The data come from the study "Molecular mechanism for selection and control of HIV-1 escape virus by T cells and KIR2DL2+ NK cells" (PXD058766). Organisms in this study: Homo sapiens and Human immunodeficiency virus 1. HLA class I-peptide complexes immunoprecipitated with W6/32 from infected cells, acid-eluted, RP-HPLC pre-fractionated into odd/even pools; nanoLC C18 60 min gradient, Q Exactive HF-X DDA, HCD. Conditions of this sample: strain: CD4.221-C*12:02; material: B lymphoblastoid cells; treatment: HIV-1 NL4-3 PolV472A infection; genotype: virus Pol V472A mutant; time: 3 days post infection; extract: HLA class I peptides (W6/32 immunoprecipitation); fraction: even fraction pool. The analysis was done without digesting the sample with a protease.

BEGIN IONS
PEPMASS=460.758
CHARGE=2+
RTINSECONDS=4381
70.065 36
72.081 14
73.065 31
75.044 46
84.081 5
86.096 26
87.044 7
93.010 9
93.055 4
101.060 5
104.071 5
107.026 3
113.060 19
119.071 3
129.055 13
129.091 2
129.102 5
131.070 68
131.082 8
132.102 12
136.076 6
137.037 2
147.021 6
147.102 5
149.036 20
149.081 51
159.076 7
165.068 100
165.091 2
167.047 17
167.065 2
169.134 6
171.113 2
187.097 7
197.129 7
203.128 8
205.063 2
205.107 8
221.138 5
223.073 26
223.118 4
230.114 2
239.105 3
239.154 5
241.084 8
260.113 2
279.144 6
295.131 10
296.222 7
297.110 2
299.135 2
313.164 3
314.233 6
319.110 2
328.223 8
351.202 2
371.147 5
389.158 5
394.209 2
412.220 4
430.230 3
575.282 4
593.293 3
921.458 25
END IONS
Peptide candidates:
- SAASLYPVL (99%)
Formula: C43H69N9O13; Intensity explained: 18%; Bonds covered: 5 of 8; Order not shown by the fragments: S1-A2, S4-L5, P7-V8
Assigned peaks: 70.07: Imm-P | 86.10: Imm-L/I | 72.08: Imm-V | 132.10: y1 | 328.22: y3 | 131.08: a2 | 159.08: b2 | 136.08: Imm-Y | 575.28: b6-H2O | 412.22: b5-H2O | 593.29: b6 | 430.23: b5 | 230.11: b3 | 299.14: b4-H2O